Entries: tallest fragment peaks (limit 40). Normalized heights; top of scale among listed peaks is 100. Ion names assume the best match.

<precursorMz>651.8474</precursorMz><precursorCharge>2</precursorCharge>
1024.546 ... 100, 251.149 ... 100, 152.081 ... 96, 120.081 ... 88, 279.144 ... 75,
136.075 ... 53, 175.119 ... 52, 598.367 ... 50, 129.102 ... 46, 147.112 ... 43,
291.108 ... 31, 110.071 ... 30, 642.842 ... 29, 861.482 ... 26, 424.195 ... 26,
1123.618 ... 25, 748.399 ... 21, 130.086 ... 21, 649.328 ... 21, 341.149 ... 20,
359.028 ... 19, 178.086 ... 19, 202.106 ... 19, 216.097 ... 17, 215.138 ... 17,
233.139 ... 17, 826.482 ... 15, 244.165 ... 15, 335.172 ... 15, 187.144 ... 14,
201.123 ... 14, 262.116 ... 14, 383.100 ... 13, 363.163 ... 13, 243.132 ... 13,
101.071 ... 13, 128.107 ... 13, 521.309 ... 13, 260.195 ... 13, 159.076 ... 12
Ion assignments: 175.119 y1 | 649.328 y5 | 748.399 y6 | 861.482 y7 | 1024.546 y8 | 1123.618 y9 | 279.144 b2 | 424.195 b3-H2O | 152.081 a1 | 251.149 a2 | 642.842 p-H2O^2 | 201.123 int VT | 215.138 int EL-CO | 243.132 int EL | 110.071 immonium H | 136.075 immonium Y
Proposed peptide: (+42.01)-HVYLVTELMR
Conf.: tentative
Alternative assignments: none
Neutral mass: 1301.680 Da

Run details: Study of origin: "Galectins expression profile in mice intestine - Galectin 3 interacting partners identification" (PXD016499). Material from Mus musculus was analysed. Conditions of this sample: strain: C57BL/6; material: jejunum enterocytes. Digestion protease: trypsin. The experiment used HCD for fragmentation.